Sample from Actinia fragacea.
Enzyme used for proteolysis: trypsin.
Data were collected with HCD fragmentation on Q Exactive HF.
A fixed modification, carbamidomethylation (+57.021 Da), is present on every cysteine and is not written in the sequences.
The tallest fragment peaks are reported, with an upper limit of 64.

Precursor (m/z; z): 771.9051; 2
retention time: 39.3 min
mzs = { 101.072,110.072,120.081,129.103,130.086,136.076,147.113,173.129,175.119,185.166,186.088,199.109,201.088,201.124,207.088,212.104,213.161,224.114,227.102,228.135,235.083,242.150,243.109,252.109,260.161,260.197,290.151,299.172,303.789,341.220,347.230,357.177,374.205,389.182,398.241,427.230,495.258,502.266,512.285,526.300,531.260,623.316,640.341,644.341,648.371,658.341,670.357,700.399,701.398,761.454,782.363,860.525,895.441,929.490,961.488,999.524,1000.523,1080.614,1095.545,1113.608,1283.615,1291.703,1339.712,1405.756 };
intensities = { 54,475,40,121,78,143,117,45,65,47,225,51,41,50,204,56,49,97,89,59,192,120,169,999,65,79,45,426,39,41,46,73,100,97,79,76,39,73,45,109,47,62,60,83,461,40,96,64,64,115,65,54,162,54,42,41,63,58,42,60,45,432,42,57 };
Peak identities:
147.113	y1
260.197	y2
648.371	y6
761.454	y7
860.525	y8
1080.614	y10
1291.703	y12
1405.756	y13
252.109	b2
782.363	b7
895.441	b8
1283.615	b12
129.103	y1-H2O
130.086	y1-NH3
235.083	b2-NH3
224.114	a2
185.166	internal VL-CO
212.104	internal NP
213.161	internal VL
389.182	internal PGYA
502.266	internal PGYAL
531.260	internal PNGYV
644.341	internal PNGYVL
110.072	imm H
136.076	imm Y
Peptide call: HNPNGYVLPGYALK, probability 0.99
Modifications: none | Calculated monoisotopic mass: 1541.7991 Da | Share of listed intensity explained: 57% | Backbone bonds with an ion: 8 of 13 | Protein: beta-N-acetylhexosaminidase (LOC116300351, A0A6P8IF06) | Measured neutral mass: 1541.796 Da